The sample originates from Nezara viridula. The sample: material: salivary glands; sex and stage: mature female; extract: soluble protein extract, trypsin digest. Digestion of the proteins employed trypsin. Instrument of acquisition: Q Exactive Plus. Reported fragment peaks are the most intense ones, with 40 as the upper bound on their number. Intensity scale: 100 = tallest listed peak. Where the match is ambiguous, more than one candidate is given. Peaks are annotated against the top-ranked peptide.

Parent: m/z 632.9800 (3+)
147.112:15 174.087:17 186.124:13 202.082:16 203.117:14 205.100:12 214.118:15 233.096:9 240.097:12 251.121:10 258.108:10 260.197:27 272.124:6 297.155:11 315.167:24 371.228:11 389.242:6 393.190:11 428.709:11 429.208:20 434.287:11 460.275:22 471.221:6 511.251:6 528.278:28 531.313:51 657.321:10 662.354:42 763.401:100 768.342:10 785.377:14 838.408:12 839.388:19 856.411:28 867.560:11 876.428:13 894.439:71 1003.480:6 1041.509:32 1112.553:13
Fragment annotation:
mz,ion
147.112,y1 +K
260.197,y2 +I
389.242,y3 +E
460.275,y4 +A
531.313,y5 +A
662.354,y6 +M
763.401,y7 +T
894.439,y8 +M
1041.509,y9 +F
1112.553,y10 +A
202.082,b2 +NS
315.167,b3 +I
429.208,b4 +N
528.278,b5 +V
657.321,b6 +E
785.377,b7 +Q
856.411,b8 +A
1003.480,b9 +F
371.228,y3-H2O
876.428,y8-H2O
297.155,b3-H2O
511.251,b5-NH3
768.342,b7-NH3
838.408,b8-H2O
839.388,b8-NH3
174.087,a2
186.124,internal-NV-CO
205.100,internal-MT-CO
214.118,internal-NV
233.096,internal-MT
240.097,internal-EQ-H2O
258.108,internal-EQ
272.124,internal-AAE
471.221,internal-NVEQ
Suggested sequence: NSINVEQAFMTMAAEIK
P(correct): 99%
Runners-up: none
Mods: none
Explained intensity: 91%
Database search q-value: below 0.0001
Protein: Ras-related protein Rab-1A (NEZAVI_LOCUS4836, A0A9P0EBG1)
Protein positions: 154-170
Order taken from the database: N1-S2